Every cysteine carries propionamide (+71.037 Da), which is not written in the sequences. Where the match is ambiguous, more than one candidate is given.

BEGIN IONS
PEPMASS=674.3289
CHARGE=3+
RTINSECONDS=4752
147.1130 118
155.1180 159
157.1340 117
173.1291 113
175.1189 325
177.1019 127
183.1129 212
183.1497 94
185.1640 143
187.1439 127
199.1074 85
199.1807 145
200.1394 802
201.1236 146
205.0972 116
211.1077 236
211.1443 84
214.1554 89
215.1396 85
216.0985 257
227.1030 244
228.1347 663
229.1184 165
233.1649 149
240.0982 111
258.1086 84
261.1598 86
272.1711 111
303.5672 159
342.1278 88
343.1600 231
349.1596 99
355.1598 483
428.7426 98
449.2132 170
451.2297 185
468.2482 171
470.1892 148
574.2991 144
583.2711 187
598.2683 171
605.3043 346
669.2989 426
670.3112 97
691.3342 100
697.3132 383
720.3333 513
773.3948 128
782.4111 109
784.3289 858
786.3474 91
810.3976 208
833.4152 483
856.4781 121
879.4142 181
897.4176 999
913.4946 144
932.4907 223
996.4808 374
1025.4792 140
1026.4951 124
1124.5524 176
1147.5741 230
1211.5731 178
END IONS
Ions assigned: 175.1189 (y1); 451.2297 (y3); 598.2683 (y4); 669.2989 (y5); 784.3289 (y6); 449.2132 (y7(2+)); 996.4808 (y8); 1211.5731 (y10); 228.1347 (b2); 343.1600 (b3); 697.3132 (b6); 810.3976 (b7); 897.4176 (b8); 1025.4792 (b9); 1124.5524 (b10); 605.3043 (y5-CH4SO); 720.3333 (y6-CH4SO); 833.4152 (y7-CH4SO); 1147.5741 (y10-CH4SO); 211.1077 (b2-NH3); 879.4142 (b8-H2O); 200.1394 (a2); 173.1291 (int. LS-CO); 183.1129 (int. LS-H2O); 199.1074 (int. PE-CO); 201.1236 (int. LS); 216.0985 (int. SQ); 227.1030 (int. PE); 229.1184 (int. LD); 240.0982 (int. EQ-H2O); 258.1086 (int. EQ); 342.1278 (int. DPE); 355.1598 (int. PEQ); 468.2482 (int. PEQL); 470.1892 (int. DPEQ)
Possible peptides:
  NLDPEQLSQVLDAM(ox)FER (0.99)
Modifications: oxidation on M14
Elemental formula: C86H137N23O31S
Explained intensity: 75%
Backbone bonds with an ion: 12 of 16
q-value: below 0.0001
Protein's organism: Bos taurus
Observed mass: 2019.965 Da
Stretches of unproven order: N1-L2, P4-Q6, F15-E16

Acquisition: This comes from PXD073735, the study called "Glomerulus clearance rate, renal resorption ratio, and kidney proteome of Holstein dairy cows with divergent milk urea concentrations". Source species: Bos taurus. The protein sample was treated with trypsin for digestion. The instrument in this experiment was Q Exactive HF.